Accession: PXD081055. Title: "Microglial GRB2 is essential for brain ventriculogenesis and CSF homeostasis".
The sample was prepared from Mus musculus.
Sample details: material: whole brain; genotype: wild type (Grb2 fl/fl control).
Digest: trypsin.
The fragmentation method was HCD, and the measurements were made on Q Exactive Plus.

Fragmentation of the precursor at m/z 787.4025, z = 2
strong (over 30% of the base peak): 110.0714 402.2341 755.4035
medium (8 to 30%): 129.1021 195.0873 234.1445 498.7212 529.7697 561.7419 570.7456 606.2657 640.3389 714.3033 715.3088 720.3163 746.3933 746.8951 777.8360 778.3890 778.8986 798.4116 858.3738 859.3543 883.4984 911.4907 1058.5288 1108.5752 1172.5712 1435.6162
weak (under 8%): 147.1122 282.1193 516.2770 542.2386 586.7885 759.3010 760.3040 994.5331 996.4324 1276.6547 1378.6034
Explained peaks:
y1 +K 147.1122
y2 +S 234.1445
y4 +PA 402.2341
y5 +N 516.2770
b6 640.3389
b8 +SA 798.4116
b9 +I 911.4907
b10 +M[Oxidation] 1058.5288
b10^2 529.7697
b11 +N 1172.5712
b11^2 586.7885
y1-18 129.1021
b10-64 994.5331
b11-64 1108.5752
b13-64 1276.6547
a9 883.4984
parent-64^2 755.4035
Putative peptide: RPISADSAIM[Oxidation]NPASK
Posterior probability: 0.99
Other candidates: none in contention
Modified residues: oxidation on M10; Formula: C65H112N20O23S; Theoretical neutral mass: 1572.7930 Da; Precursor error: -1.6 ppm; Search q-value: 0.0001; Stretches of unproven order: R1-D6, S7-A8, P12-A13
Likely interfering peptide: HGSYENAVHSGALDD/2 at m/z 786.34, with b2 195.0873, b3 282.1193, y7 714.3033, b7 759.3010, b8 858.3738